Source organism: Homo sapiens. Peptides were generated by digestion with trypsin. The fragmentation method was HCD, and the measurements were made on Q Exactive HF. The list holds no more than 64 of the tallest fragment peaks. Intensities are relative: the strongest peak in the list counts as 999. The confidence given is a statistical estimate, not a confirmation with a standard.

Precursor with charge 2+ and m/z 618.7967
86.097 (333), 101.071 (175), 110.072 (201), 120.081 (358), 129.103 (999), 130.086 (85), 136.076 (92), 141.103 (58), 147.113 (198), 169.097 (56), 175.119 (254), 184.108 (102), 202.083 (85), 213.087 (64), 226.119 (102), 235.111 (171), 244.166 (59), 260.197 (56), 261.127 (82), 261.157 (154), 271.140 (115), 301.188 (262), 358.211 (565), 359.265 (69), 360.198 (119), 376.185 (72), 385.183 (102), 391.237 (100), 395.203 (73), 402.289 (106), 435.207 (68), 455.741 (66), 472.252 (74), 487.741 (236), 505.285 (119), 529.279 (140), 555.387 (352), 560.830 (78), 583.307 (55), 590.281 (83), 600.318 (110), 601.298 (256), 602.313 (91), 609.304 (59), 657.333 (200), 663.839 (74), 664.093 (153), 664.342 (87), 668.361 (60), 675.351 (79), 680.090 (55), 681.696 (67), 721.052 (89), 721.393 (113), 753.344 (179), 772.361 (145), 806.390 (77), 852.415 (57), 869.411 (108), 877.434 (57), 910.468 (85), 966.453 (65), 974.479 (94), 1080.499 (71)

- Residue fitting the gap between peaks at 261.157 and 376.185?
  gap=115.028; residue=aspartate (D); residue mass=115.027

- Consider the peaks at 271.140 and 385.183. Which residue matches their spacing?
  The spacing of 114.043 matches asparagine (N), whose residue mass is 114.043.

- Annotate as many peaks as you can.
  147.113,y1 +K
261.157,y2 +N
376.185,y3 +D
590.281,y5 +DV
753.344,y6 +Y
852.415,y7 +V
966.453,y8 +N
1080.499,y9 +N
271.140,b2 +[Carbamidomethyl]-VN
385.183,b3 +N
130.086,y1-17
129.103,a1
136.076,imm Y

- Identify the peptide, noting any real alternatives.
  - [Carbamidomethyl]-VNNVYDVDNK (0.90)

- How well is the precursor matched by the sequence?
  The m/z should be 618.7964 in theory, so the error is +0.5 ppm.

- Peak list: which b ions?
  b2 and b3.